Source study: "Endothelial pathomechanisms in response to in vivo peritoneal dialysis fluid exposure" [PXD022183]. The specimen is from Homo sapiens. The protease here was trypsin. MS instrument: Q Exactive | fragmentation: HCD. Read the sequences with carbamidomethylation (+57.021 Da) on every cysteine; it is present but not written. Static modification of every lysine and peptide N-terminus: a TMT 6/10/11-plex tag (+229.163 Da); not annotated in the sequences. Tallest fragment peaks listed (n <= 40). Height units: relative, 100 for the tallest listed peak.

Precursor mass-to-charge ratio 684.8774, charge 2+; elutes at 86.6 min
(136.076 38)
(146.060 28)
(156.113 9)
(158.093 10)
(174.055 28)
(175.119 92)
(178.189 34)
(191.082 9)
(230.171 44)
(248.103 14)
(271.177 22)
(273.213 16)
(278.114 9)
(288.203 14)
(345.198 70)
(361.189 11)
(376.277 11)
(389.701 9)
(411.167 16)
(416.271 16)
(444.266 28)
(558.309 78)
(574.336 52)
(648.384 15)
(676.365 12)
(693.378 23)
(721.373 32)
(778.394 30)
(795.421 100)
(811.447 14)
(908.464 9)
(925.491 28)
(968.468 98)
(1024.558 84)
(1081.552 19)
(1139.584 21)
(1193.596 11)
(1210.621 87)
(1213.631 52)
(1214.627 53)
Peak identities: 968.468 b6 | 175.119 y1 | 1024.558 y8 | 558.309 b3 | 345.198 b1 | 574.336 y4-NH3 | 230.171 cleaved tag | 136.076 Imm-Y | 721.373 b4 | 778.394 b5 | 444.266 b2 | 925.491 y7 | 693.378 a4 | 271.177 y2-NH3 | 1081.552 b7 | 411.167 int YGW(kyn) | 416.271 a2 | 648.384 y5 | 811.447 y6 | 248.103 int GW(kyn) | 288.203 y2 | 676.365 prec-NH3²⁺ | 361.189 int GW(kyn)I | 158.093 y1-NH3 | 908.464 y7-NH3 | 278.114 int NY
Hits:
1. DVNYGW(kyn)IIR (90%)
Formula: C60[13C]4H98N15[15N]O17
Calculated mass: 1367.7400 Da
Bonds covered: 8 of 8
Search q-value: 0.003
Organism: Homo sapiens
Stretches of unproven order: none